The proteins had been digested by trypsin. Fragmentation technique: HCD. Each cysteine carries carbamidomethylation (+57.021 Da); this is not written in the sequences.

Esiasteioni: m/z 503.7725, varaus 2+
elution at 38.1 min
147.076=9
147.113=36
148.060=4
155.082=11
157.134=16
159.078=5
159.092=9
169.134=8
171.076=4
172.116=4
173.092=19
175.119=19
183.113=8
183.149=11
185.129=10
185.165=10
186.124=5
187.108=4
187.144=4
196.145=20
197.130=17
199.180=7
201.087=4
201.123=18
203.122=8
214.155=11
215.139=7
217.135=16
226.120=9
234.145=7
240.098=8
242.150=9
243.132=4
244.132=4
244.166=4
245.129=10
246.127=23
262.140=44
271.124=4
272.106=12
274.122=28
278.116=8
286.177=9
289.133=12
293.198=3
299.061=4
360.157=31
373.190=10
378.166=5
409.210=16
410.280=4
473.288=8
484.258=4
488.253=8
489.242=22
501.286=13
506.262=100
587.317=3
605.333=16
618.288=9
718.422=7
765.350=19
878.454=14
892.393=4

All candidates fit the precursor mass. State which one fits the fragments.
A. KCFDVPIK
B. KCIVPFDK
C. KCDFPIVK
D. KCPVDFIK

Option B, KCIVPFDK. b and y ion matches: 5 for A, 9 for B, 4 for C and 5 for D.

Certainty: 0.99
Identified fragments:
* 147.113 = y1
* 262.140 = y2
* 409.210 = y3
* 506.262 = y4
* 605.333 = y5
* 718.422 = y6
* 878.454 = y7
* 289.133 = b2
* 501.286 = b4
* 244.132 = y2-H2O
* 488.253 = y4-H2O
* 587.317 = y5-H2O
* 271.124 = b2-H2O
* 272.106 = b2-NH3
* 484.258 = b4-NH3
* 473.288 = a4
* 360.157 = int PFD
* 373.190 = int CIV